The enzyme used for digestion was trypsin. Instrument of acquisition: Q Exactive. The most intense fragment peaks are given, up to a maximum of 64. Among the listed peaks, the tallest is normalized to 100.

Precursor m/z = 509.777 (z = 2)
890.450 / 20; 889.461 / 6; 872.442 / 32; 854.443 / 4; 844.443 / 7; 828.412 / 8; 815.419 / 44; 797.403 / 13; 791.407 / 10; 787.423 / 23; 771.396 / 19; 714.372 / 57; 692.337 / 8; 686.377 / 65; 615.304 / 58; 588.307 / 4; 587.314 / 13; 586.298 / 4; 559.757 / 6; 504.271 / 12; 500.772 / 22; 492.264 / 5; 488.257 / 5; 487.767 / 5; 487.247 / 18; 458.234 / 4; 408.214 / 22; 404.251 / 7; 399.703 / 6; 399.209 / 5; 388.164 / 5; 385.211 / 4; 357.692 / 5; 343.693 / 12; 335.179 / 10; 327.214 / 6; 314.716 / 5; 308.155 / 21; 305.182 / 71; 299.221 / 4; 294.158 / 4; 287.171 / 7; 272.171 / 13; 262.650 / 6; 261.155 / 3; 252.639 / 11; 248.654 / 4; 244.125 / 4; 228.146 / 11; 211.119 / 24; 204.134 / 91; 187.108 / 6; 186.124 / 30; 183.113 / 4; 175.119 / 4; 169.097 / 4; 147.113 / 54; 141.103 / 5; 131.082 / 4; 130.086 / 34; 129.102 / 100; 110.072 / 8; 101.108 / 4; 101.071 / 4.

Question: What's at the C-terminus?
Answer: Lysine (K).

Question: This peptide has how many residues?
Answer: It has 9 residues.

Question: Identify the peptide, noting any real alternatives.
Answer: ARVC(cam)QVTGK
Assignment confidence: confident

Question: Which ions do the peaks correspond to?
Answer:
immonium Q 101.071
immonium K 101.108
y1-H2O 129.102
y1-NH3 130.086
y1 147.113
y2-H2O 186.124
y2-NH3 187.108
y2 204.134
b2-NH3 211.119
b2 228.146
b4^2 244.125
y3-H2O 287.171
a3 299.221
y3 305.182
b5^2 308.155
b3 327.214
b6^2 357.692
int VC(cam)Q 388.164
b7-H2O^2 399.209
b7-NH3^2 399.703
y4 404.251
b7^2 408.214
b4 487.247
parent-H2O^2 500.772
b5 615.304
a6 686.377
y6 692.337
b6 714.372
a7 787.423
y7 791.407
b7-H2O 797.403
b7 815.419
a8 844.443
b8 872.442

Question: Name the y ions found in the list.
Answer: y1, y2, y3, y4, y6 and y7.